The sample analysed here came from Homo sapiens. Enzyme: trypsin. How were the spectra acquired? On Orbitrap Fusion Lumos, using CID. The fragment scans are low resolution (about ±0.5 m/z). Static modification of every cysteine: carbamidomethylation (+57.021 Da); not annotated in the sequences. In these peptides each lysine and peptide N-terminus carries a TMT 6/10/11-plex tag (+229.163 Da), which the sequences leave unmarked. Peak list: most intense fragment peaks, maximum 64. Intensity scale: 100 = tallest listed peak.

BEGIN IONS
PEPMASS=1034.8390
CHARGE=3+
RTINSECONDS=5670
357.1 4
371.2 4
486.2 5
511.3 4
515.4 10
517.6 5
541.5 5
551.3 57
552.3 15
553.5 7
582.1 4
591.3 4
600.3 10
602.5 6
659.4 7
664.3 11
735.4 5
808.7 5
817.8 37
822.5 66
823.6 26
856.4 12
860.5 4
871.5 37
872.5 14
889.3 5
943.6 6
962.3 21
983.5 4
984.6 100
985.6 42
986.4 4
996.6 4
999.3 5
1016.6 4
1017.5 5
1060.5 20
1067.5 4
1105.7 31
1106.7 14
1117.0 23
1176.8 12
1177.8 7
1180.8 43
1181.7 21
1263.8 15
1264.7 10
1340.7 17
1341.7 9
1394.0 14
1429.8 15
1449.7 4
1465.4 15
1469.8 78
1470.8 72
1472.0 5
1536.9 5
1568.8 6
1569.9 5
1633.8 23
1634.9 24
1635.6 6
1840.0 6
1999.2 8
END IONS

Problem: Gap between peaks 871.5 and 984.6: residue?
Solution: Here the gap is 113.1, a match for leucine or isoleucine (L/I) with its residue mass of 113.1.

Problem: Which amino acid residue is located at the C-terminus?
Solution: R, arginine.

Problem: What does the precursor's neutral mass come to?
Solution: With 1.00728 as the proton mass, (m/z − 1.00728) × 3 = 3101.495 Da.

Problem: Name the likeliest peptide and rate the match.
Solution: EGVSGPDLPVCEPSGESAAPDSALPHAAR (prob. 0.99)

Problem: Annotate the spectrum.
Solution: 551.3 y5, 664.3 y6 +L, 735.4 y7 +A, 822.5 y8 +S, 1105.7 y11 +APD, 1176.8 y12 +A, 1263.8 y13 +S, 1449.7 y15 +GE, 1536.9 y16 +S, 1633.8 y17 +P, 817.8 y17^2, 962.3 y19^2 +CE, 1117.0 y22^2 +LPV, 515.4 b3 +EGV, 602.5 b4 +S, 659.4 b5 +G, 871.5 b7 +PD, 984.6 b8 +L, 541.5 b9^2 +P, 1180.8 b10 +V, 1340.7 b11 +C, 1469.8 b12 +E, 1840.0 b16, 1394.0 b26^2, 1016.6 y10-18, 1017.5 y10-17, 552.3 y5 13C, 823.6 y8 13C, 872.5 b7 13C, 985.6 b8 13C, 1106.7 y11 13C, 1177.8 y12 13C, 1181.7 b10 13C, 1264.7 y13 13C, 1341.7 b11 13C, 1470.8 b12 13C, 1634.9 y17 13C

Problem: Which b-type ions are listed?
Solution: b3, b4, b5, b7, b8, b9, b10, b11, b12, b16 and b26.

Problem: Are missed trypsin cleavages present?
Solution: Missed sites: 0.

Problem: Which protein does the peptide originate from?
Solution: E3 ubiquitin-protein ligase makorin-3 (MKRN3, Q13064), residues 25 to 53.